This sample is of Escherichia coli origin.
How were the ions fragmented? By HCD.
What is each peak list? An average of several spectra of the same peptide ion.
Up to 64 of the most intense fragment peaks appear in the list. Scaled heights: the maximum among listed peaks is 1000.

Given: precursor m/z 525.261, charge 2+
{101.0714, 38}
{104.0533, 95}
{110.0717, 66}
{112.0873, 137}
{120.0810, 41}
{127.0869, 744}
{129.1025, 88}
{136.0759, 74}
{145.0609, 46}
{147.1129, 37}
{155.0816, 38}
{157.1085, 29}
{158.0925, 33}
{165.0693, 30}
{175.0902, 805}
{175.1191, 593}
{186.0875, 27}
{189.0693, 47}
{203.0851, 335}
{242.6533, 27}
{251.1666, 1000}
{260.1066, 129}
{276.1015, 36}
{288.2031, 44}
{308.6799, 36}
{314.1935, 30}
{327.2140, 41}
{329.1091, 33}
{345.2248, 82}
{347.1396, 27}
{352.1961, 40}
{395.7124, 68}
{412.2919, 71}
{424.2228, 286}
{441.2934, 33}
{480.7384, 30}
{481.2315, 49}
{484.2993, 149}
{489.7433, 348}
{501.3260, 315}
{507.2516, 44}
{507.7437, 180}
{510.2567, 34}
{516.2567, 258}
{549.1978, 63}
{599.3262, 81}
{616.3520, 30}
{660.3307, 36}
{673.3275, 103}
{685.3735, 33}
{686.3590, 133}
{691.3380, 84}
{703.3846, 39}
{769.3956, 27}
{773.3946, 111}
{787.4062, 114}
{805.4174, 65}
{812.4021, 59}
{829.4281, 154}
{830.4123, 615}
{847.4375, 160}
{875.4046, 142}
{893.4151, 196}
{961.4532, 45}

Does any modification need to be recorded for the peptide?
No.

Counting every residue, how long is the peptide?
Peptide length = 10 residues.

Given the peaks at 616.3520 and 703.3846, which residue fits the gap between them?
The residue matching the gap of 87.0326 is serine (S), residue mass 87.0320.

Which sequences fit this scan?
AMGSSDGLRR
Posterior probability: 99%
Lower-ranked matches: none found

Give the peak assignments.
Imm-M 104.0533; Imm-R-NH3 112.0873; internal GS 145.0609; y1-H2O 157.1085; y1-NH3 158.0925; a2 175.0902; y1 175.1191; internal MG 189.0693; b2 203.0851; b3 260.1066; internal MGS 276.1015; y5++ 308.6799; y2-NH3 314.1935; internal GLR 327.2140; b4 347.1396; y6++ 352.1961; y7++ 395.7124; y8++ 424.2228; y9-H2O++ 480.7384; y9-NH3++ 481.2315; y4-NH3 484.2993; y9++ 489.7433; y4 501.3260; p-H2O++ 516.2567; b6 549.1978; y5-NH3 599.3262; y5 616.3520; y6-H2O 685.3735; y6-NH3 686.3590; y6 703.3846; y7-NH3 773.3946; y8-H2O 829.4281; y8-NH3 830.4123; y8 847.4375; b9 875.4046; y9-NH3 961.4532

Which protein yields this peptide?
ATP synthase subunit beta (atpD, P0ABB4), residues 56 to 65.

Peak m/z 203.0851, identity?
m/z 203.0851, ion b2, the first 2 residues (AM), charge 1+.